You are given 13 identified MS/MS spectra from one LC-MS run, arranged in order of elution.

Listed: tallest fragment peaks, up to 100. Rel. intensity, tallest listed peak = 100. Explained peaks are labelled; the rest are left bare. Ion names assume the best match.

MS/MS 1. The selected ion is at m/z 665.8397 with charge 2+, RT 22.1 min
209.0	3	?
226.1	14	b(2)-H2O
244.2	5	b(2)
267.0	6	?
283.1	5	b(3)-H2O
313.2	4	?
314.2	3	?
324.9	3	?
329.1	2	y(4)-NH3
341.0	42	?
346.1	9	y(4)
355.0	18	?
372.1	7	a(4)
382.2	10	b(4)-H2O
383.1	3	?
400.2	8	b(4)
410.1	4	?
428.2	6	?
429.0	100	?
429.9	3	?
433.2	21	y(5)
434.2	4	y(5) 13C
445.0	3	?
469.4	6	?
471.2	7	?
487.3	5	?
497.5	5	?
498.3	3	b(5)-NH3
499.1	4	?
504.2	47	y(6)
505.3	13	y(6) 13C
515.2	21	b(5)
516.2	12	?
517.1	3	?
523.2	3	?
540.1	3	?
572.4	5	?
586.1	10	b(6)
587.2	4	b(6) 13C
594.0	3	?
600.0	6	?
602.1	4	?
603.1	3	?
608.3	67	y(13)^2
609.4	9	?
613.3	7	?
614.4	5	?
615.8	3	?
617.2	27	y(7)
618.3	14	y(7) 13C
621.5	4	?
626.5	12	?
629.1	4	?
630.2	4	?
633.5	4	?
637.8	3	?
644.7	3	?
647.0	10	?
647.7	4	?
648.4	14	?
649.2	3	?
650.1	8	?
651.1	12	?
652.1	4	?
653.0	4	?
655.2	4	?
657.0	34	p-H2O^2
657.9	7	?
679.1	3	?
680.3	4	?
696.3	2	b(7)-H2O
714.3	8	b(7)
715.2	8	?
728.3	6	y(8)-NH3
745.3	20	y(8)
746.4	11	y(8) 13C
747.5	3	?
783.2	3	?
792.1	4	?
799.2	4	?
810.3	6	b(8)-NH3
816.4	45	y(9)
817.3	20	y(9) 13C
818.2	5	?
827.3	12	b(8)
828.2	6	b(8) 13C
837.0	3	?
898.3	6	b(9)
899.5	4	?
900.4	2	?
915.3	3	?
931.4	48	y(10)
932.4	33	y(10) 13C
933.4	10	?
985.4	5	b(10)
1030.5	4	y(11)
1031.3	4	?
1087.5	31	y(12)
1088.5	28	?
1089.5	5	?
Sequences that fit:
* DKGVDAQIASGGGR, probability 0.99
PTMs: none
Bonds covered: 10 of 13

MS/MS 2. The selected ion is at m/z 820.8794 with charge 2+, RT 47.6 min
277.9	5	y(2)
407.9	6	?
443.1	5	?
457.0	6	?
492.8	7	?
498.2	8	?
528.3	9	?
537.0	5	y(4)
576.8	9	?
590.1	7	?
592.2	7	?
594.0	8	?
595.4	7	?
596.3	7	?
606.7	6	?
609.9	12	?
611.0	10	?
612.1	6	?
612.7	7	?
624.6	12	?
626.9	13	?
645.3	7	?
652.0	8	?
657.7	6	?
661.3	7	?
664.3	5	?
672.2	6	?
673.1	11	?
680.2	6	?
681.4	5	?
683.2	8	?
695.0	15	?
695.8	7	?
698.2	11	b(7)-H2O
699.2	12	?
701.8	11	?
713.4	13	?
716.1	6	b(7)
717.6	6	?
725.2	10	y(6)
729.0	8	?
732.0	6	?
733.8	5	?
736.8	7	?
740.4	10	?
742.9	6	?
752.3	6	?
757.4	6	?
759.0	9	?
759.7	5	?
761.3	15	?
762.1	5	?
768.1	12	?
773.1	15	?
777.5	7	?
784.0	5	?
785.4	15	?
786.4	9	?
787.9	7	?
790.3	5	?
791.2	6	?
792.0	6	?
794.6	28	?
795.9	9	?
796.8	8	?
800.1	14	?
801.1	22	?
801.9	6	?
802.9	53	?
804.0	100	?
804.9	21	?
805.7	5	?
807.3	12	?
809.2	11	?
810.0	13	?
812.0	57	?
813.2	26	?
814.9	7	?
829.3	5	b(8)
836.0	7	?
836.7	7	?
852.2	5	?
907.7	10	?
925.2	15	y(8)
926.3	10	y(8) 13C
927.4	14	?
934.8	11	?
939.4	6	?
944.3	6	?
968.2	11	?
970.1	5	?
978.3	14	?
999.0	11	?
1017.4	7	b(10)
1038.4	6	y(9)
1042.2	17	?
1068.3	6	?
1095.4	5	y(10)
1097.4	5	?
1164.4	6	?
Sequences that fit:
* EASEEGLISTSQMMK, probability 0.90
PTMs: none
Bonds covered: 8 of 14

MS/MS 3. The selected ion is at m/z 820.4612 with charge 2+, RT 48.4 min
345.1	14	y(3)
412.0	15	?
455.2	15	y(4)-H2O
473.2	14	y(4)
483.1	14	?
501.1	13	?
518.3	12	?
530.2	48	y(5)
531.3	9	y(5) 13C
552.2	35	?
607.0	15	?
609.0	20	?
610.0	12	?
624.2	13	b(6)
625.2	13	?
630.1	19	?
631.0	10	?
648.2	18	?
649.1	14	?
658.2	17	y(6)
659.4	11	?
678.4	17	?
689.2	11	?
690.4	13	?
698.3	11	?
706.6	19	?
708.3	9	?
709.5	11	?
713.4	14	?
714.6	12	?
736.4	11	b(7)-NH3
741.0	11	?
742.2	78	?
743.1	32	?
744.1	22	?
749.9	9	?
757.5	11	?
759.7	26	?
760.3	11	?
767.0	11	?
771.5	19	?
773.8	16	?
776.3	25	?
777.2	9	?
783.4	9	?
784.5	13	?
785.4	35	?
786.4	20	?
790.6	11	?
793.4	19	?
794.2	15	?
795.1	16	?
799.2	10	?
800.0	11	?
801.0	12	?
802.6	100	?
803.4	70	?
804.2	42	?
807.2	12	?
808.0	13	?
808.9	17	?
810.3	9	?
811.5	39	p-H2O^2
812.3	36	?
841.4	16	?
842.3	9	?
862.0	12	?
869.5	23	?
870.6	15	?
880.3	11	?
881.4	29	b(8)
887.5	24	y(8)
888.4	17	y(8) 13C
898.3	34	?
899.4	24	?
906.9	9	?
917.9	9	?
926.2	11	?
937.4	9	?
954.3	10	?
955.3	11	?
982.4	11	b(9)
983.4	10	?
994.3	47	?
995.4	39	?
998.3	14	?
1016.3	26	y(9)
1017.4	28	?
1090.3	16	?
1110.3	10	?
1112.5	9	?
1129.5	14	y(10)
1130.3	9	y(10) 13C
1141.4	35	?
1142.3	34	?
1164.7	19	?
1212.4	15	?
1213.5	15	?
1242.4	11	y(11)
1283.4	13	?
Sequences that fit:
* LVGQLLEQTQGQVAR, probability 0.99
PTMs: none
Bonds covered: 9 of 14

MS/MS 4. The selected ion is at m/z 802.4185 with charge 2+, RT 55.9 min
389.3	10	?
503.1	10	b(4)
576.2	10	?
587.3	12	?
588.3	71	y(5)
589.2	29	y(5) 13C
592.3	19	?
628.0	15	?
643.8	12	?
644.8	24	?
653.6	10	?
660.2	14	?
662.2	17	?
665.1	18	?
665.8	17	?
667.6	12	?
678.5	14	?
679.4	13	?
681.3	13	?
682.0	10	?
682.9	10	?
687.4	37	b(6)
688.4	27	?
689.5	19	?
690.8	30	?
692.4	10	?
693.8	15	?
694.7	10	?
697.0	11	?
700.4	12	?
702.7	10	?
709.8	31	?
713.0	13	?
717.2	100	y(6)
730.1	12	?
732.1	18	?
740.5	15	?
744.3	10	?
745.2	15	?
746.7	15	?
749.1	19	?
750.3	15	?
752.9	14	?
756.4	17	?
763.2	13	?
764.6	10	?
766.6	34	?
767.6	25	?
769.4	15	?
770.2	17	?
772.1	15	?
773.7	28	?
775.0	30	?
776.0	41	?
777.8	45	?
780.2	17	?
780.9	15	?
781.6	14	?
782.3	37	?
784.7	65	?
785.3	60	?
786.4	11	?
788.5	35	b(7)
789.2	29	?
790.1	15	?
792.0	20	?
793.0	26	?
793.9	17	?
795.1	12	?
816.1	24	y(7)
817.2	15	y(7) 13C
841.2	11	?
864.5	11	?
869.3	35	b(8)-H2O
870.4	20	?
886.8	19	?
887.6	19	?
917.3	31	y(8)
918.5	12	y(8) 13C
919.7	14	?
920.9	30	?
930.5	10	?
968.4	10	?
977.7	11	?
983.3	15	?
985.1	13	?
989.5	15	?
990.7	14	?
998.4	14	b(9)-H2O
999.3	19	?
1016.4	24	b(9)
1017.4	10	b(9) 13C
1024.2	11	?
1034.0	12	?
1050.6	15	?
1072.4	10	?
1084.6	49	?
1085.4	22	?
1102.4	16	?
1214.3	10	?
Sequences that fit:
* NLQFALTVEPENTK, probability 0.98
PTMs: none
Bonds covered: 5 of 13

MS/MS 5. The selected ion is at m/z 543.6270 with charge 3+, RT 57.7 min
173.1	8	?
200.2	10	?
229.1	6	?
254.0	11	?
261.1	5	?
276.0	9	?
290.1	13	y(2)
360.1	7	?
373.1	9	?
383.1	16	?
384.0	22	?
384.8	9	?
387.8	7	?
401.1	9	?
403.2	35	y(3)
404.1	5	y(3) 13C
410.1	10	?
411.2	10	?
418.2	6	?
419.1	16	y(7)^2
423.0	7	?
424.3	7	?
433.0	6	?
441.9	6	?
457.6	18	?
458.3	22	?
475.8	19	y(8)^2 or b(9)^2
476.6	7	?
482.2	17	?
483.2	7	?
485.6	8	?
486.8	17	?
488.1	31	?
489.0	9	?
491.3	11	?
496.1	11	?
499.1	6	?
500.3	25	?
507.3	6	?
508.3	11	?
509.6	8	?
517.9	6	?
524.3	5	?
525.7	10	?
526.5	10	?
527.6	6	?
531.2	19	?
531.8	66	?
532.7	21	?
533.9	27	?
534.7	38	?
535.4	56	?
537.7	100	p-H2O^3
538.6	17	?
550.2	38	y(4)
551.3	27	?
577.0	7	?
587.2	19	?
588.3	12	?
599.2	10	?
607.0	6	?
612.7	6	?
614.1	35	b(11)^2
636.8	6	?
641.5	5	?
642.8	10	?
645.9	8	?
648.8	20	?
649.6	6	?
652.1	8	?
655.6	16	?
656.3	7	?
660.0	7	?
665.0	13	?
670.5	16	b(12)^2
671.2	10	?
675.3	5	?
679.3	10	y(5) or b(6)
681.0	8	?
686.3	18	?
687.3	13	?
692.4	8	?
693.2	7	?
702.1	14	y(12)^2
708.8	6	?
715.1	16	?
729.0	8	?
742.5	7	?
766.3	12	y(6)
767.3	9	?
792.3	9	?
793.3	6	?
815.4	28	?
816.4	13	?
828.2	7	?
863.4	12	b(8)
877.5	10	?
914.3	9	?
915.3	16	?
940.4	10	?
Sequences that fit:
* LLVHESIASEFLDR, probability 0.99
PTMs: none
Bonds covered: 6 of 13

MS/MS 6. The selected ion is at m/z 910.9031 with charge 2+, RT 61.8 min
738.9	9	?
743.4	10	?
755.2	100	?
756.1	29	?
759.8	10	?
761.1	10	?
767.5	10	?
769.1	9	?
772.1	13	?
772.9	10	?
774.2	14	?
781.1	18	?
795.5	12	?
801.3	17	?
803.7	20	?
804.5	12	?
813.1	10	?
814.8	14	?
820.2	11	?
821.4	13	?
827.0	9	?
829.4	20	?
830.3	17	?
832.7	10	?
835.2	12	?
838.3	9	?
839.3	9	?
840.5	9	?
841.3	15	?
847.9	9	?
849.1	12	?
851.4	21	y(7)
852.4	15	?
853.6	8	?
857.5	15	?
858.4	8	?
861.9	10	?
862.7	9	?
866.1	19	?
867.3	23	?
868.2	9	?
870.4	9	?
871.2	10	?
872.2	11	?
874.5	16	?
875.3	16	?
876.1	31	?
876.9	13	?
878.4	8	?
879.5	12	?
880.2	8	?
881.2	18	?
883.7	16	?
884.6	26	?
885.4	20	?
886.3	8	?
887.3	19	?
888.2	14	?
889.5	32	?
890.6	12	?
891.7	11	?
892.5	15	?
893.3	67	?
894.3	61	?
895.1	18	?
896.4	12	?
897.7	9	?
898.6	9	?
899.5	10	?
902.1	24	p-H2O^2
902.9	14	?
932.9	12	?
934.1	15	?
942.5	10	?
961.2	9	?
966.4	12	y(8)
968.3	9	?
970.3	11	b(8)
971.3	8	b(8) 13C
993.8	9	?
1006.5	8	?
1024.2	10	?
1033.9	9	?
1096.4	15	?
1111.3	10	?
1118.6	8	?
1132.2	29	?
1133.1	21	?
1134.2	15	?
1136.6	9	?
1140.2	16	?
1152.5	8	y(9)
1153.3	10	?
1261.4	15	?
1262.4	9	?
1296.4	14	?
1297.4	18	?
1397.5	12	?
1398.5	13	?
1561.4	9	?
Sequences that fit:
* YPYTGSWDC(+57.02)AMQTLK, probability 0.90
PTMs: carbamidomethylation on C9
Bonds covered: 3 of 14

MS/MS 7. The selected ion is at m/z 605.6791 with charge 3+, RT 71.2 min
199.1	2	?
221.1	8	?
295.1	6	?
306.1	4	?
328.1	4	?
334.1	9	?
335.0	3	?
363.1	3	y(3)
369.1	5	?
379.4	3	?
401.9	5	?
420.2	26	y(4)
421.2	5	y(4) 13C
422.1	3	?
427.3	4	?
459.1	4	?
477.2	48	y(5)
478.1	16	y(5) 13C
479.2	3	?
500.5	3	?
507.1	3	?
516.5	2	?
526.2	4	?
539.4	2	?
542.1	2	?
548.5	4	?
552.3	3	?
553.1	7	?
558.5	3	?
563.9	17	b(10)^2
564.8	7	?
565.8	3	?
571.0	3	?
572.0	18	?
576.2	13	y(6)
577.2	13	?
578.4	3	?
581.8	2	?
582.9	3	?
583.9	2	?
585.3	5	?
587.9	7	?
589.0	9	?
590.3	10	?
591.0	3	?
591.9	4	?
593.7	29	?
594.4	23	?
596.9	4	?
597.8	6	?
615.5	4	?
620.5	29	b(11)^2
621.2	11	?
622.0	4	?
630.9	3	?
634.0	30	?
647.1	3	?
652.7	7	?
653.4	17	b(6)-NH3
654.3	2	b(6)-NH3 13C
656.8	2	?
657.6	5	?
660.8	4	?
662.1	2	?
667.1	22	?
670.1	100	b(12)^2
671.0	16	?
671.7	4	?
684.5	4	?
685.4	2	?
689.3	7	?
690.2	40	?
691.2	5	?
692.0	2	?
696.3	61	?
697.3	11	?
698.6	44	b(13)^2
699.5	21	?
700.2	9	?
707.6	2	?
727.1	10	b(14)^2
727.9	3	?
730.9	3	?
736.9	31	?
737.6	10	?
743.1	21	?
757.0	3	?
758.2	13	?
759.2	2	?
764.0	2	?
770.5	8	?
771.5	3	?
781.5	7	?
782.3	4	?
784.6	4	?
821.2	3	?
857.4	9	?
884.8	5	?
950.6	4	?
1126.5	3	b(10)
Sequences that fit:
* LSIKDIDEVILVGGSTR, probability 0.99
PTMs: none
Bonds covered: 5 of 16

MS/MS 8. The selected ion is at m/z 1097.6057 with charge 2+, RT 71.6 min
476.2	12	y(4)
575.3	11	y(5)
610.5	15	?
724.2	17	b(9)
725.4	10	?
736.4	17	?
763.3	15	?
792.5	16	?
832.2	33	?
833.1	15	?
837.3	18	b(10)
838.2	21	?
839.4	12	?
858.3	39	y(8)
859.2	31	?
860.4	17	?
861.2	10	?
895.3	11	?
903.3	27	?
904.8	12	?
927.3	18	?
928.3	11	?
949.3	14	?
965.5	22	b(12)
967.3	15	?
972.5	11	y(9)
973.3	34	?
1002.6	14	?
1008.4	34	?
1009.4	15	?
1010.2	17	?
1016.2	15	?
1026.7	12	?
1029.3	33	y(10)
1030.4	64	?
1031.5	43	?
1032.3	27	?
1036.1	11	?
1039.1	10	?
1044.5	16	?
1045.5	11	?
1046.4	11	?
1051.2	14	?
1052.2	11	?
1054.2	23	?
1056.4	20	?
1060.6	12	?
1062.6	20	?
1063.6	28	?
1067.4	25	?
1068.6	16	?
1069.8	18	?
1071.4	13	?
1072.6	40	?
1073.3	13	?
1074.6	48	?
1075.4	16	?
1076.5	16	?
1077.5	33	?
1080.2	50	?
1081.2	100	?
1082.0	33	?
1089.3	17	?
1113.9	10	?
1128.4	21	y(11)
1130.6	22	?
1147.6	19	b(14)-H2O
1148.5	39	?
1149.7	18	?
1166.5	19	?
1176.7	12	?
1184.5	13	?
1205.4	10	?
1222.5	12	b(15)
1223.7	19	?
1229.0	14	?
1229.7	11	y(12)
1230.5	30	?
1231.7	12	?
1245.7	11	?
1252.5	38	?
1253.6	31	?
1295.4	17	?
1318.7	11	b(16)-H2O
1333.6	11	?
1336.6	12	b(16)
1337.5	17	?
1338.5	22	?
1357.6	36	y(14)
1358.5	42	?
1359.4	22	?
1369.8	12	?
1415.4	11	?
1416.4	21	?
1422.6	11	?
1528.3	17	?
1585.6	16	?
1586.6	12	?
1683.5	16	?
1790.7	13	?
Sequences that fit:
* IAAGLIAGGIGATVGNPADVAMVR, probability 0.90
PTMs: none
Bonds covered: 9 of 23

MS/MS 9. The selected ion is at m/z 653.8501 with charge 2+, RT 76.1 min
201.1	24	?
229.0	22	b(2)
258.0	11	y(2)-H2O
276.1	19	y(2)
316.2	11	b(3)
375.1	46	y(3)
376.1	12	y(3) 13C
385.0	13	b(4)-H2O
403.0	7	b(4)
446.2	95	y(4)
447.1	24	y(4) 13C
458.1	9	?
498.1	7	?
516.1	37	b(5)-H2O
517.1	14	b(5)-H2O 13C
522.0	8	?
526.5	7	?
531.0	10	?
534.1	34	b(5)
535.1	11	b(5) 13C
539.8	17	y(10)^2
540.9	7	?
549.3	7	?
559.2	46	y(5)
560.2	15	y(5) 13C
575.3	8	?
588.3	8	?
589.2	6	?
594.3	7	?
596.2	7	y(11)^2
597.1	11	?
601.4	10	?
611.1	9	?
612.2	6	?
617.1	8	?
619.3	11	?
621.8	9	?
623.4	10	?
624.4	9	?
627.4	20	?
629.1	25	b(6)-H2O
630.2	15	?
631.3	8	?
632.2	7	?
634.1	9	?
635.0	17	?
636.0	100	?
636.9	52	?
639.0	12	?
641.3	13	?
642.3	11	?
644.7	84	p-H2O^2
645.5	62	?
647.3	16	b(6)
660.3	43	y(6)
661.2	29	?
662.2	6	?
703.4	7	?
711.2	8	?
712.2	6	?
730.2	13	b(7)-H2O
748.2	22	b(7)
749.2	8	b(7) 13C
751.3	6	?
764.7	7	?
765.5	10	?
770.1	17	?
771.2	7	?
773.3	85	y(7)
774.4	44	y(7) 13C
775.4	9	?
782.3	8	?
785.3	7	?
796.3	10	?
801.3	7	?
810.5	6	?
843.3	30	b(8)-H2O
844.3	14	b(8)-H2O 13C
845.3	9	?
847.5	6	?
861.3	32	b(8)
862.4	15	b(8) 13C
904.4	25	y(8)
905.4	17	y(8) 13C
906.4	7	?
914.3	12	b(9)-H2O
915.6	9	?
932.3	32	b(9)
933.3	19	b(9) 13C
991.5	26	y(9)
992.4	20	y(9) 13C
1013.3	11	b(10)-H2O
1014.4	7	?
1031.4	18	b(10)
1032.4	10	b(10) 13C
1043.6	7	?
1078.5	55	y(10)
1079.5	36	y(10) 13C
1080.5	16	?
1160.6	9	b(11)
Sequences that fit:
* DLSSMLTLAVEK, probability 0.99
PTMs: none
Bonds covered: 11 of 11

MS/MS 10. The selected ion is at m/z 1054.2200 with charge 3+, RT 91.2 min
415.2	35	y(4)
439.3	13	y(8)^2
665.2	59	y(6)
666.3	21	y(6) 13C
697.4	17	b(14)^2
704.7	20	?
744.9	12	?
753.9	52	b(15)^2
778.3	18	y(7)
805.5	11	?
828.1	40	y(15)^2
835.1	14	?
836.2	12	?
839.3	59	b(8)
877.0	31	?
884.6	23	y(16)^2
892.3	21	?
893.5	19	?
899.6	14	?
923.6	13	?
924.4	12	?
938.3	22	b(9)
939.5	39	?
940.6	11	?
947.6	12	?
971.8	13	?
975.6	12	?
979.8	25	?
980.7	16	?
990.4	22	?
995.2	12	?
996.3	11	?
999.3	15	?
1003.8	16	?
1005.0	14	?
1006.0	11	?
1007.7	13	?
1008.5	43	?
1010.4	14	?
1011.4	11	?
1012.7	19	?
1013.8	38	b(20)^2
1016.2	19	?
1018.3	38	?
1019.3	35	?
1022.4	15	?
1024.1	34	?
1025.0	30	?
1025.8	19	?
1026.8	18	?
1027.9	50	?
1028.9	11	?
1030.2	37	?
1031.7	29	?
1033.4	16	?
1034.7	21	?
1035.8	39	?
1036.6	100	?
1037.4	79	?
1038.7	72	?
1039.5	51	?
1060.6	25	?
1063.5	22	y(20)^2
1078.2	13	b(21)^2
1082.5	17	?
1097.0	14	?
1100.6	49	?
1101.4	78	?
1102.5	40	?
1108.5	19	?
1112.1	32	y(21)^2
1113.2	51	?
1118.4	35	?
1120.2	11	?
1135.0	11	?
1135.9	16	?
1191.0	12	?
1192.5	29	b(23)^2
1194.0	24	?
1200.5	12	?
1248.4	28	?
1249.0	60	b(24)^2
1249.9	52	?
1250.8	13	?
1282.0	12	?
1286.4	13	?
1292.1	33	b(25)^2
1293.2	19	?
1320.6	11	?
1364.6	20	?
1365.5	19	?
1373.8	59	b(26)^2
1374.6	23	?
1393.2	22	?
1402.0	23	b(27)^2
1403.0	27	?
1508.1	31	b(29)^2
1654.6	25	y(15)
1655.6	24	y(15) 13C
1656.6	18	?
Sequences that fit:
* GRVPSWVGVPTSVALPFGAFEEVLSYGPNK, probability 0.99
PTMs: none
Bonds covered: 14 of 29

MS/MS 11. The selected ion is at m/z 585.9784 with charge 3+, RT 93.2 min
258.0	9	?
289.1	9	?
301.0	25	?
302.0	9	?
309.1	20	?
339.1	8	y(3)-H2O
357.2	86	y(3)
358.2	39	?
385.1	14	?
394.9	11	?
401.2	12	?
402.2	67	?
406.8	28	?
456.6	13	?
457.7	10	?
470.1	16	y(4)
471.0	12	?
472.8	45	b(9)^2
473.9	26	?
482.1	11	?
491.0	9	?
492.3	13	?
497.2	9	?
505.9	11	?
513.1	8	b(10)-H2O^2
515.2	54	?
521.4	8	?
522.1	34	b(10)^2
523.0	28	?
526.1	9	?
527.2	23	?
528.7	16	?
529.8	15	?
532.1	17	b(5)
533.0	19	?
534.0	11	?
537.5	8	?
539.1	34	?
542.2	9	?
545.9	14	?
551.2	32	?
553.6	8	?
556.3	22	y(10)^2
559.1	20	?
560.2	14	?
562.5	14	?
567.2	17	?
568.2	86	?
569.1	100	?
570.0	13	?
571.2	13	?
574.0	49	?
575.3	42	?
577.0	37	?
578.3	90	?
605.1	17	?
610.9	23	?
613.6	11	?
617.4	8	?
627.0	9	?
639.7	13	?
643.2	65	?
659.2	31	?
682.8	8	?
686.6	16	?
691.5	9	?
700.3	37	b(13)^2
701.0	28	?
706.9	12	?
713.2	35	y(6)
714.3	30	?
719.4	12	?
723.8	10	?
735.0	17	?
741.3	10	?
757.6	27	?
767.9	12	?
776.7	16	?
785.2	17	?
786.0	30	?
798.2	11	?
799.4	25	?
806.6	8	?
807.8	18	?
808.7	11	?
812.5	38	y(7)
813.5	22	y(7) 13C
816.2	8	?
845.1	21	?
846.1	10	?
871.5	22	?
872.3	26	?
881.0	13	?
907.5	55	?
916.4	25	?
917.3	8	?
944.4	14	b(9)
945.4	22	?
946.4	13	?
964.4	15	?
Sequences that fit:
* DADMVIEAVVENIPLK, probability 0.90
PTMs: none
Bonds covered: 6 of 15

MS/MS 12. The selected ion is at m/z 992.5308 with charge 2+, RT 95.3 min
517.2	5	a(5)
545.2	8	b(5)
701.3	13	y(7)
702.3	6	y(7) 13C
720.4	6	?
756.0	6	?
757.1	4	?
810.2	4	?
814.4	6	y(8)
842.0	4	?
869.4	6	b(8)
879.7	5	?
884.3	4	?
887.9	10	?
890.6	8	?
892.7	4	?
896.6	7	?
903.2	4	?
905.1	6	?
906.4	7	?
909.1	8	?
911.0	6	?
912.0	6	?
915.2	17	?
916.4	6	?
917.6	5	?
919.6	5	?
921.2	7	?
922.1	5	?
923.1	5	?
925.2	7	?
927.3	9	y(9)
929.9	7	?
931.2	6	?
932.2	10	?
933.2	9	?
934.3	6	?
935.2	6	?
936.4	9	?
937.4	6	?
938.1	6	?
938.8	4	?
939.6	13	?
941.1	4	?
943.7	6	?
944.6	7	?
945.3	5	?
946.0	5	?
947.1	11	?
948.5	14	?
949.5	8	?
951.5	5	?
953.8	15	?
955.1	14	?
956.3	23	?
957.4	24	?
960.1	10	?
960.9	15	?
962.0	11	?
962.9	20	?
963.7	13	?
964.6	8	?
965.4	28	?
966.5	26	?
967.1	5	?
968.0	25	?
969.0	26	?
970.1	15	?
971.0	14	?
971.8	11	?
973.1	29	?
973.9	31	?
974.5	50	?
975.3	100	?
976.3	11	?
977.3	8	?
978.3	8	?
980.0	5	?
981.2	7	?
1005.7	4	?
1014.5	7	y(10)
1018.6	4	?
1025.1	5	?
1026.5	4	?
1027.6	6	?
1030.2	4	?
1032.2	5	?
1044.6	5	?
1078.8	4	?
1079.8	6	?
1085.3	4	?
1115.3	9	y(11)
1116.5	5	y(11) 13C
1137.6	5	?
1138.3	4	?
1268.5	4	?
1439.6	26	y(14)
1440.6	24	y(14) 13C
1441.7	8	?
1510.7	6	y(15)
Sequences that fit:
* MNDIAPNLTSLIGEIVGAR, probability 0.90
PTMs: none
Bonds covered: 7 of 18

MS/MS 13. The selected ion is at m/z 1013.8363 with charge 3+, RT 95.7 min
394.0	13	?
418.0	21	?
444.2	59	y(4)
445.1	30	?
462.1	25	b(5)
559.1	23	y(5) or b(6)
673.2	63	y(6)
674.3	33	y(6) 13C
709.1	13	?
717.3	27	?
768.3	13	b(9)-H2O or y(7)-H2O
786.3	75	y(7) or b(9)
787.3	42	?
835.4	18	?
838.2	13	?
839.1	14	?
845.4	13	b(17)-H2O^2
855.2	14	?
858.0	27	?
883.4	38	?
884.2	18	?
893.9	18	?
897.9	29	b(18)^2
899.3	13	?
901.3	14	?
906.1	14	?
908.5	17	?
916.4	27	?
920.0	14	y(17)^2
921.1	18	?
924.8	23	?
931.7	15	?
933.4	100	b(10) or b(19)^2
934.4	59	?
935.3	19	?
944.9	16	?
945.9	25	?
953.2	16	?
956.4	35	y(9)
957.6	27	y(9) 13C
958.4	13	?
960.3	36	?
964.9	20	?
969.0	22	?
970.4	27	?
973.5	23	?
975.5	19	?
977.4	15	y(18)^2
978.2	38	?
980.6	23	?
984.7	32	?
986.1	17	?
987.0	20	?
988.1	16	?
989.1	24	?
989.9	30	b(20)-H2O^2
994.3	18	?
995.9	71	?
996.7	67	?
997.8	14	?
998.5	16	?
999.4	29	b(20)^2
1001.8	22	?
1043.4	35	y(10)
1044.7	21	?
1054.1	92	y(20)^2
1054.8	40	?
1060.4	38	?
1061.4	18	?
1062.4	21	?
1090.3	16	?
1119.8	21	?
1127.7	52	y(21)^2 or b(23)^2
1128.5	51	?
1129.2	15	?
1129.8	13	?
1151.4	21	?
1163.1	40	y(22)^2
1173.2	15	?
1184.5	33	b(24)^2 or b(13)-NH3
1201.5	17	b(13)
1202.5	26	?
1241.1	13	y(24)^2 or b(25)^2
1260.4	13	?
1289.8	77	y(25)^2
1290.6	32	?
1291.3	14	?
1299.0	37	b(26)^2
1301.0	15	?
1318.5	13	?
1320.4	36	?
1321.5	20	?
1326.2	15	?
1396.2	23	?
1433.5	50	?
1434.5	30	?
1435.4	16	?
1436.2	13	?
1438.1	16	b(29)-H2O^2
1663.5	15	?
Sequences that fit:
* TAFAAPGVAFPGNPFDFSAMSGLLNDPSIK, probability 0.99
PTMs: none
Bonds covered: 10 of 29

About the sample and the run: The protease here was trypsin. Fragmentation | CID. Fragment m/z values are accurate only to about 0.5.